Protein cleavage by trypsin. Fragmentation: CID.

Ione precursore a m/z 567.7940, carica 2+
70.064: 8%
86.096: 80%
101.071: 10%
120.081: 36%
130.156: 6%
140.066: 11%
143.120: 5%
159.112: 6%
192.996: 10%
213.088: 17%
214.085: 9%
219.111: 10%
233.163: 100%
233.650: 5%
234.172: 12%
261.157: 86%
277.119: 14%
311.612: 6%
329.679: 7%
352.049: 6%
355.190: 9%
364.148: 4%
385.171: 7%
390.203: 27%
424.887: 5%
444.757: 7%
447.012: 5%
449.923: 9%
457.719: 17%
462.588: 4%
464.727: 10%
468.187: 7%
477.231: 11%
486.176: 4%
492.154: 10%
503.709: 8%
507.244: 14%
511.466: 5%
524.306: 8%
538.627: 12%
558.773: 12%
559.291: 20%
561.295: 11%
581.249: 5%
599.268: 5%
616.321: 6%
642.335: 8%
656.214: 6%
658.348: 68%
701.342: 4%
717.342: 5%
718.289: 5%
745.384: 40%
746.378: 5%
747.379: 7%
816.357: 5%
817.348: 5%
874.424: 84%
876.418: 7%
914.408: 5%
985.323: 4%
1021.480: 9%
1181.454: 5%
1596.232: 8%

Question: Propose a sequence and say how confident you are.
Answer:
  LFESPDGITR (very high)

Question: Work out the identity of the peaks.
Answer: y(5) 561.30, y(6) 658.35, y(6)++ 329.68, y(7) 745.38, y(8) 874.42, y(9) 1021.48, b(2) 261.16, b(3) 390.20, b(4) 477.23, a(2) 233.16, p-H2O++ 558.77, FE internal 277.12, FES internal 364.15, immonium P 70.06, immonium L/I 86.10, immonium F 120.08